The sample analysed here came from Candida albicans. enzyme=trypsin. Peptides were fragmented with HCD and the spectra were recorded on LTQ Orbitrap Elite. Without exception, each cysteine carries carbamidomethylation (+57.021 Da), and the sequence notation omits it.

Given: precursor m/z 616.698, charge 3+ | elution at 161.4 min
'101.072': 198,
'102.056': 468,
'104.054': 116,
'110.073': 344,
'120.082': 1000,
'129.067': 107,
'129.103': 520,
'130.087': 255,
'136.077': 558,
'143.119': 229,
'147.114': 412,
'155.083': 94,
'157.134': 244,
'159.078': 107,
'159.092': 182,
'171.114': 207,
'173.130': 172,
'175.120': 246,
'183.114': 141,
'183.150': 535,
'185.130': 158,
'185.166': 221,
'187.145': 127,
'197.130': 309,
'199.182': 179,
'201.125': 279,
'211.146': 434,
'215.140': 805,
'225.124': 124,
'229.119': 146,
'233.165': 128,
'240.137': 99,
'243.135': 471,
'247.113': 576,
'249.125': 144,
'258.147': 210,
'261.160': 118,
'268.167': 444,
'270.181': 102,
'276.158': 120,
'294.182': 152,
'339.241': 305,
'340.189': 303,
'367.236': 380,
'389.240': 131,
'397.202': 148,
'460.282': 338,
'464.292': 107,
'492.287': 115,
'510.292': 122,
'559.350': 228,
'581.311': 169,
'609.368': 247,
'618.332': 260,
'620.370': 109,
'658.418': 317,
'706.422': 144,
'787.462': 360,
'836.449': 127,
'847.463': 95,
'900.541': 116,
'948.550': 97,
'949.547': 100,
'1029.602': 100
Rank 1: ELPLGVPLEIEVVAIEK (prob. 99%)
Formula: C86H146N18O26
Intensity explained: 46%
Bond coverage: 14 of 16
From protein: Isoleucine biosynthesis protein (MMD1, A0A1D8PDX5)
Protein positions: 135-151
Peak annotations:
'101.072': 198 ?,
'102.056': 468 a1+,
'104.054': 116 ?,
'110.073': 344 ?,
'120.082': 1000 ?,
'129.067': 107 ?,
'129.103': 520 y1-H2O+,
'130.087': 255 y1-NH3+,
'136.077': 558 ?,
'143.119': 229 ?,
'147.114': 412 y1+,
'155.083': 94 ?,
'157.134': 244 ?,
'159.078': 107 ?,
'159.092': 182 ?,
'171.114': 207 ?,
'173.130': 172 ?,
'175.120': 246 ?,
'183.114': 141 ?,
'183.150': 535 ?,
'185.130': 158 ?,
'185.166': 221 ?,
'187.145': 127 ?,
'197.130': 309 ?,
'199.182': 179 ?,
'201.125': 279 ?,
'211.146': 434 ?,
'215.140': 805 a2+,
'225.124': 124 b2-H2O+,
'229.119': 146 ?,
'233.165': 128 ?,
'240.137': 99 ?,
'243.135': 471 b2+,
'247.113': 576 ?,
'249.125': 144 ?,
'258.147': 210 y2-H2O+,
'261.160': 118 ?,
'268.167': 444 internal PLG,
'270.181': 102 internal LGV,
'276.158': 120 y2+,
'294.182': 152 ?,
'339.241': 305 ?,
'340.189': 303 b3+,
'367.236': 380 internal PLGV,
'389.240': 131 y3+,
'397.202': 148 ?,
'460.282': 338 y4+,
'464.292': 107 internal PLGVP,
'492.287': 115 b5-H2O+,
'510.292': 122 b5+,
'559.350': 228 y5+,
'581.311': 169 ?,
'609.368': 247 b6+,
'618.332': 260 ?,
'620.370': 109 y11++,
'658.418': 317 y6+,
'706.422': 144 b7+,
'787.462': 360 y7+,
'836.449': 127 ?,
'847.463': 95 ?,
'900.541': 116 y8+,
'948.550': 97 b9+,
'949.547': 100 b9+ isotope,
'1029.602': 100 y9+